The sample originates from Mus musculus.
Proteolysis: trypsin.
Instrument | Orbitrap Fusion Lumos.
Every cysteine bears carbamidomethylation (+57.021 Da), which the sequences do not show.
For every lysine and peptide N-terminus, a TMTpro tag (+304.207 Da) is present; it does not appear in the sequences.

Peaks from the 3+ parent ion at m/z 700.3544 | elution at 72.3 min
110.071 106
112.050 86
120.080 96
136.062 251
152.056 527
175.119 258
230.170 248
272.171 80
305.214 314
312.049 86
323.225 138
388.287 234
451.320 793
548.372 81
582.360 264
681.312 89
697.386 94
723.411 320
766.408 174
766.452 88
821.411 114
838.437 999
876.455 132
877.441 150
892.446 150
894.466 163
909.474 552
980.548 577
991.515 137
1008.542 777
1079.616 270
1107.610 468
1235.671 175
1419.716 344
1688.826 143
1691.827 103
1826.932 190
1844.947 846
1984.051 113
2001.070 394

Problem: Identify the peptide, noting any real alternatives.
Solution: RFDDAVVQS[Phospho]DMK
ID confidence: 0.99
Runners-up: none

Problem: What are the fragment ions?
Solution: 120.080 [imm F], 305.214 [whole tag], 451.320 [y1], 582.360 [y2], 697.386 [y3], 723.411 [b3], 766.408 [y4-H3PO4], 821.411 [b4-NH3], 838.437 [b4], 892.446 [b5-NH3], 894.466 [y5-H3PO4], 909.474 [b5], 980.548 [a6], 991.515 [b6-NH3], 1008.542 [b6], 1079.616 [a7], 1107.610 [b7], 1235.671 [b8], 1419.716 [b10-H3PO4]

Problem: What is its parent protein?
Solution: Heat shock cognate 71 kDa protein (Hspa8, P63017), residues 77 to 88.

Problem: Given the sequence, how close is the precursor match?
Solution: -0.1 ppm, based on a calculated m/z of 700.3545.

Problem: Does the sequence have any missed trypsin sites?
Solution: Cleavage did not occur after R1; the total is 1.

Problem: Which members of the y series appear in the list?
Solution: y1, y2 and y3.